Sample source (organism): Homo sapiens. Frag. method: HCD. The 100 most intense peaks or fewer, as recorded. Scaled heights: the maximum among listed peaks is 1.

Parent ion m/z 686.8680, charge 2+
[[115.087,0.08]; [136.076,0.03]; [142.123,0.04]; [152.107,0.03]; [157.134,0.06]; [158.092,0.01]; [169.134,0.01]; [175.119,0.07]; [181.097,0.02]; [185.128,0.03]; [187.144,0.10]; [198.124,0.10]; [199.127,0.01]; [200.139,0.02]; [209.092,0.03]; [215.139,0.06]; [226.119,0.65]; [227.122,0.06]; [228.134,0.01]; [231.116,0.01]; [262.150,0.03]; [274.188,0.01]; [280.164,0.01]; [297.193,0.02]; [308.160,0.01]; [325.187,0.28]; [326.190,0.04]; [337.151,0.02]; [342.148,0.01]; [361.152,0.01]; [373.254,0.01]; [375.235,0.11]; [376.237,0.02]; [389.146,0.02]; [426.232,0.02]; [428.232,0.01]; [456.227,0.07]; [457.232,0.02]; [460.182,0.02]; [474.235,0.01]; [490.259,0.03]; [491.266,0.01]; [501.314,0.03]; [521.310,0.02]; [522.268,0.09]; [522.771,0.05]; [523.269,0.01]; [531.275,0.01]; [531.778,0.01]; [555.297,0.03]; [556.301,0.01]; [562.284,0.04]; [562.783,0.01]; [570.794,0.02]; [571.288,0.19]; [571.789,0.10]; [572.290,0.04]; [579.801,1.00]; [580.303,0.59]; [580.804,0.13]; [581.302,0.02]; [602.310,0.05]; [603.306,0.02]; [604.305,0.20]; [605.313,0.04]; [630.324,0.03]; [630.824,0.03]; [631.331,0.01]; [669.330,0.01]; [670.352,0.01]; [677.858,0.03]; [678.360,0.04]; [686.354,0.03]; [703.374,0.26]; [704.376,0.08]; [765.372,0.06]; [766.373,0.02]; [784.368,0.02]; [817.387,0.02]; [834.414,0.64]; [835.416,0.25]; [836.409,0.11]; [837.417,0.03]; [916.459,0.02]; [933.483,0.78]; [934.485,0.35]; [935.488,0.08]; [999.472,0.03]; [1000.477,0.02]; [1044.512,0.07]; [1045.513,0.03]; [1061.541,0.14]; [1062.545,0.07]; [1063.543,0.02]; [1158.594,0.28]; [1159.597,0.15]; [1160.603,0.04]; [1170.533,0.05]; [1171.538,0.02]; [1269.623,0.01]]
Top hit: LTPQVMVNDLSR [firm, 99%]
Modified residues: none
Molecular formula: C58H101N17O19S
Monoisotopic mass: 1371.7180 Da
Precursor mass error: +2.5 ppm
Explained intensity: 88%
Species: Homo sapiens
Stretches of unproven order: none
Fragment assignments:
175.119 → y1
262.150 → y2
375.235 → y3
490.259 → y4
604.305 → y5
703.374 → y6
834.414 → y7
933.483 → y8
1061.541 → y9
531.275 → y9^2+
1158.594 → y10
579.801 → y10^2+
630.324 → y11^2+
215.139 → b2
158.092 → y1-NH3
817.387 → y7-NH3
916.459 → y8-NH3
1044.512 → y9-NH3
522.268 → y9-H2O^2+
570.794 → y10-H2O^2+
571.288 → y10-NH3^2+
521.310 → b5-H2O
187.144 → a2
677.858 → p-H2O^2+
198.124 → int PQ-CO
200.139 → int QV-CO
226.119 → int PQ
228.134 → int QV
231.116 → int VM
325.187 → int PQV
426.232 → int TPQV
456.227 → int PQVM
460.182 → int MVND
555.297 → int PQVMV
199.127 → int PQ-CO isotope
227.122 → int PQ isotope
326.190 → int PQV isotope
376.237 → y3 isotope
457.232 → int PQVM isotope
491.266 → y4 isotope
522.771 → y9-H2O^2+ isotope
523.269 → y9-H2O^2+ 2nd isotope
531.778 → y9^2+ isotope
556.301 → int PQVMV isotope
571.789 → y10-NH3^2+ isotope
572.290 → y10-NH3^2+ 2nd isotope
580.303 → y10^2+ isotope
580.804 → y10^2+ 2nd isotope
581.302 → y10^2+ 3rd isotope
605.313 → y5 isotope
630.824 → y11^2+ isotope
631.331 → y11^2+ 2nd isotope
678.360 → p-H2O^2+ isotope
704.376 → y6 isotope
835.416 → y7 isotope
934.485 → y8 isotope
935.488 → y8 2nd isotope
1045.513 → y9-NH3 isotope
1062.545 → y9 isotope
1063.543 → y9 2nd isotope
1159.597 → y10 isotope
1160.603 → y10 2nd isotope